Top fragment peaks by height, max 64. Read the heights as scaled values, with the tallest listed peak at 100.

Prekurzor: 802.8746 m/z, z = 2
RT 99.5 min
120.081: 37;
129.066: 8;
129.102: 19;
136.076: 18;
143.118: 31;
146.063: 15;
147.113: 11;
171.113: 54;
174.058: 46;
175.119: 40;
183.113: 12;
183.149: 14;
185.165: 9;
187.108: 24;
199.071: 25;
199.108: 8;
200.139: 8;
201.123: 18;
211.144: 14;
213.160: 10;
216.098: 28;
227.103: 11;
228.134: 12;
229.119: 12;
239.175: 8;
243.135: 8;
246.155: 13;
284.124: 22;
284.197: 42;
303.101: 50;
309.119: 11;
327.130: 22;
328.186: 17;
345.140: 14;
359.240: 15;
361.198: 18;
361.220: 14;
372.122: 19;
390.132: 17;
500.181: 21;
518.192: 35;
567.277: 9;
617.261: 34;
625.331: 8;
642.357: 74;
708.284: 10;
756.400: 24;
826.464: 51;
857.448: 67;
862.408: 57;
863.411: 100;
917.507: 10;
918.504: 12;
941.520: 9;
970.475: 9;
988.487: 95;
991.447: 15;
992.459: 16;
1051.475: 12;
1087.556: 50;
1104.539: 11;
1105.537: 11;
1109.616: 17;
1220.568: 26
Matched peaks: 175.119 is y_1 +R; 246.155 is y_2 +A; 359.240 is y_3 +I; 642.357 is y_6 +PGE; 756.400 is y_7 +N; 857.448 is y_8 +T; 988.487 is y_9 +M; 1087.556 is y_10 +V; 174.058 is b_1 +(+42.01)-M; 303.101 is b_2 +E; 390.132 is b_3 +S; 518.192 is b_4 +Q; 617.261 is b_5 +V; 625.331 is y_6-NH3; 970.475 is y_9-H2O; 372.122 is b_3-H2O; 500.181 is b_4-H2O; 146.063 is a_1; 200.139 is QV-CO internal; 216.098 is SQ internal; 228.134 is QV internal; 243.135 is EI internal; 284.124 is PGE internal; 327.130 is ESQ-H2O internal; 345.140 is ESQ internal
Call: (+42.01)-MESQVMTNPGEIAR
Probability correct: 0.99
Modifications: acetylation on the N-terminus
Elemental formula: C65H109N19O24S2
Theoretical neutral mass: 1603.7334 Da
Intensity explained: 48%
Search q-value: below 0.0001
Probably mixed in: AVLVDLEPGTMDSVR (2+, m/z 801.41): 171.113 is b_2; 284.197 is b_3; 361.220 is y_3; 862.408 is y_8; 991.447 is y_9; 1104.539 is y_10

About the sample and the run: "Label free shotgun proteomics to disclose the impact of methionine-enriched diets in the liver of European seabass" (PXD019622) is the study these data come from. The sample was prepared from Dicentrarchus labrax. Sample details: material: liver; time: 85 days of feeding. Digested with trypsin. Measured on Q Exactive.